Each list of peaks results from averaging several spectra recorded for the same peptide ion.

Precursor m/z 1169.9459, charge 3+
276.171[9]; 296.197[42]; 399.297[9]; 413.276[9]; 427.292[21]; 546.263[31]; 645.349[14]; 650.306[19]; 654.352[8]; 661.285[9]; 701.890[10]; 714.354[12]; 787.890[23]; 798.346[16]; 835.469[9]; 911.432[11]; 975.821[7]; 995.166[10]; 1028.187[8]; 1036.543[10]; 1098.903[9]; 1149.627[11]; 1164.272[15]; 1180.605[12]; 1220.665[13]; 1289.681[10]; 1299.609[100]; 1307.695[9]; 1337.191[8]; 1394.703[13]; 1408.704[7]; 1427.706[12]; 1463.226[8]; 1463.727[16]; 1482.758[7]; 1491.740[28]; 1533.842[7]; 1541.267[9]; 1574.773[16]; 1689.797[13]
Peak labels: 546.263 [y4] | 661.285 [y5] | 798.346 [y6] | 911.432 [y7] | 1299.609 [y10] | 650.306 [y10++] | 1427.706 [y11] | 714.354 [y11++] | 1574.773 [y12] | 787.890 [y12++] | 1689.797 [y13] | 1337.191 [y23++] | 1394.703 [y24++] | 1463.226 [y25++] | 1491.740 [y26++] | 1541.267 [y27++] | 427.292 [b4] | 835.469 [b8] | 1036.543 [b10] | 1149.627 [b11] | 1220.665 [b12] | 1307.695 [b13] | 654.352 [b13++] | 296.197 [b3-H2O] | 1289.681 [b13-H2O] | 645.349 [b13-H2O++] | 701.890 [b14-H2O++] | 399.297 [a4] | 1164.272 [prec-NH3+++] | 276.171 [int FK] | 413.276 [int TVLV] | 1463.727 [y25++ iso1]
Interpretation: ITVLVGHDSNIASLLTALDFKPYQLHDQNER (0.99)
Modifications: none; Chemical formula: C156H247N43O49; Monoisotopic mass: 3506.8158 Da; Matched intensity: 89%; Protein: Glucose-1-phosphatase (agp, P19926); Protein positions: 305-335; Organism: Escherichia coli

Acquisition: The sample was obtained from Escherichia coli. Fragmentation technique: HCD.